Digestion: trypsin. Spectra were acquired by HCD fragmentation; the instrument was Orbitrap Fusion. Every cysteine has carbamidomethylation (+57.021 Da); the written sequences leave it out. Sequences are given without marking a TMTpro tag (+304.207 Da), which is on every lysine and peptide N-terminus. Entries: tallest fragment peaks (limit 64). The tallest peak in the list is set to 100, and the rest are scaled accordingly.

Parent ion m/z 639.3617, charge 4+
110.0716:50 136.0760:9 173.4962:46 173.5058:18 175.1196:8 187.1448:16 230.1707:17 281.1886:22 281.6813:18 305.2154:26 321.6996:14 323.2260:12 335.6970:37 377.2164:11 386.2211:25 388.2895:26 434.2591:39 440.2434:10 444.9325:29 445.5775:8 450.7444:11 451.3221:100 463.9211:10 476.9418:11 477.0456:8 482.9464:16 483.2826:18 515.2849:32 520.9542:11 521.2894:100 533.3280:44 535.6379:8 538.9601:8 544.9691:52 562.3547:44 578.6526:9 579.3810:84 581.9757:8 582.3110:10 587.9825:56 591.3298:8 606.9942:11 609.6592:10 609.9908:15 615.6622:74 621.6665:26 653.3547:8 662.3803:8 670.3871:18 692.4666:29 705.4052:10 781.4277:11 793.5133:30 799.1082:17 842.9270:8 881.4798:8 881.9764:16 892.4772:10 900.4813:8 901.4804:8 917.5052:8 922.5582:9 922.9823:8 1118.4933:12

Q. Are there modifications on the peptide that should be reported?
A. Nope.

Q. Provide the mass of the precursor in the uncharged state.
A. Mass (neutral) 2553.418 Da, computed as (m/z − 1.00728) × 4.

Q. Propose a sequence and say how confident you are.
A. EVHTEKNDAETLQK, near certain

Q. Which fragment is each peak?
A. y(1) (451.3221), y(2) (579.3810), y(3) (692.4666), y(4) (793.5133), y(5) (922.5582), b(1) (434.2591), b(2) (533.3280), b(3) (670.3871), b(3)^2 (335.6970), b(4)^2 (386.2211), b(5) (900.4813), b(5)^2 (450.7444), b(6)^3 (444.9325), b(7)^3 (482.9464), b(8)^2 (781.4277), b(8)^3 (521.2894), b(9)^3 (544.9691), b(10)^3 (587.9825), b(11)^3 (621.6665), y(2)-NH3 (562.3547), y(2)-NH3^2 (281.6813), b(4)-H2O^2 (377.2164), b(11)-H2O^2 (922.9823), KND internal (662.3803), Imm-H (110.0716), cleaved tag (305.2154), b(7)^3+i (483.2826), b(5)+i (901.4804)

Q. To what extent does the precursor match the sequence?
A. Computed m/z 639.3628, giving -1.7 ppm error.

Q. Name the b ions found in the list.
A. b1, b2, b3, b4, b5, b6, b7, b8, b9, b10 and b11.